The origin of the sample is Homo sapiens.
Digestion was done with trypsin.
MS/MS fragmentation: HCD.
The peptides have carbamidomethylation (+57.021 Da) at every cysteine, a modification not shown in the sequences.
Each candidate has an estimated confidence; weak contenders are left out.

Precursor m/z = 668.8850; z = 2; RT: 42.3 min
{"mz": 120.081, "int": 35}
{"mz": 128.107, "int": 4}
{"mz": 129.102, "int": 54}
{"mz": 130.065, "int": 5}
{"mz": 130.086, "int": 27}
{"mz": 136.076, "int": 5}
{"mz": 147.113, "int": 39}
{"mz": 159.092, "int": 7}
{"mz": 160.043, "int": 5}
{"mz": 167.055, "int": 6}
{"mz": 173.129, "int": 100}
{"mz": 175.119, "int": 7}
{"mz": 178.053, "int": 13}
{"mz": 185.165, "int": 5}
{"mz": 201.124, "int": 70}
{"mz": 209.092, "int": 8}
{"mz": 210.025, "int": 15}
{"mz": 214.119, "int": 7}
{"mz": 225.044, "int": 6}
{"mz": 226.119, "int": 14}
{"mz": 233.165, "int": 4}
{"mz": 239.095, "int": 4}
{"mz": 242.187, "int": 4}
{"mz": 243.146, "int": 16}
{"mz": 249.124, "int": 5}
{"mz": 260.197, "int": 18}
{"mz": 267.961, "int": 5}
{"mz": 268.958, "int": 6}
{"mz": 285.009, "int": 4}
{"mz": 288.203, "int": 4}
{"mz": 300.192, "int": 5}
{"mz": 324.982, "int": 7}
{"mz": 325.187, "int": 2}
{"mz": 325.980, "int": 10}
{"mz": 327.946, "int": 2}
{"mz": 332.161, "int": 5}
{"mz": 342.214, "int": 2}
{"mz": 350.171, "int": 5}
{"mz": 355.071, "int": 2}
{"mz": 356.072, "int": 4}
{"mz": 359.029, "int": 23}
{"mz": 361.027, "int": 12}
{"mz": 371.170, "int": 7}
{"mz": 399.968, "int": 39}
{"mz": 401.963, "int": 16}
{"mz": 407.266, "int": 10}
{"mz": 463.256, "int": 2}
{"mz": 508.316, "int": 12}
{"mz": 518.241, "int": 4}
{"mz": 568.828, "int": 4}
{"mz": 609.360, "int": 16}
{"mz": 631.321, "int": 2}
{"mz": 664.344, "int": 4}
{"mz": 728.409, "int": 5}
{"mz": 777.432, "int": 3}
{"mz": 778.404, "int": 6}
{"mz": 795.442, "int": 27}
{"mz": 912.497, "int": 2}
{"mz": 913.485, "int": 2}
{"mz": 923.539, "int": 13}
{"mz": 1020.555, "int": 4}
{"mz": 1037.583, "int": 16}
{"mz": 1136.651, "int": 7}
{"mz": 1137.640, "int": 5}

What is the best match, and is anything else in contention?
SLVNKWTTFLK [0.99]

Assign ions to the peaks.
y1 at 147.113 | y2 at 260.197 | y3 at 407.266 | y4 at 508.316 | y5 at 609.360 | y6 at 795.442 | y7 at 923.539 | y8 at 1037.583 | y9 at 1136.651 | y9(2+) at 568.828 | b2 at 201.124 | b3 at 300.192 | b6 at 728.409 | y1-H2O at 129.102 | y1-NH3 at 130.086 | y2-H2O at 242.187 | y6-H2O at 777.432 | y8-NH3 at 1020.555 | b8-H2O at 912.497 | b8-NH3 at 913.485 | a2 at 173.129 | internal-VN at 214.119 | internal-NK at 243.146 | internal-TF at 249.124 | internal-TTF-H2O at 332.161 | internal-VNK at 342.214 | internal-TTF at 350.171 | internal-TTFL at 463.256 | imm. F at 120.081 | imm. W at 159.092

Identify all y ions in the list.
y1, y2, y3, y4, y5, y6, y7, y8 and y9.

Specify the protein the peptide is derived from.
Semaphorin-3A (SEMA3A, Q14563), residues 278 to 288; number of other genes with the same peptide: 2.

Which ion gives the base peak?
m/z 173.129 is a2: the first 2 residues (SL), charge 1+, minus CO.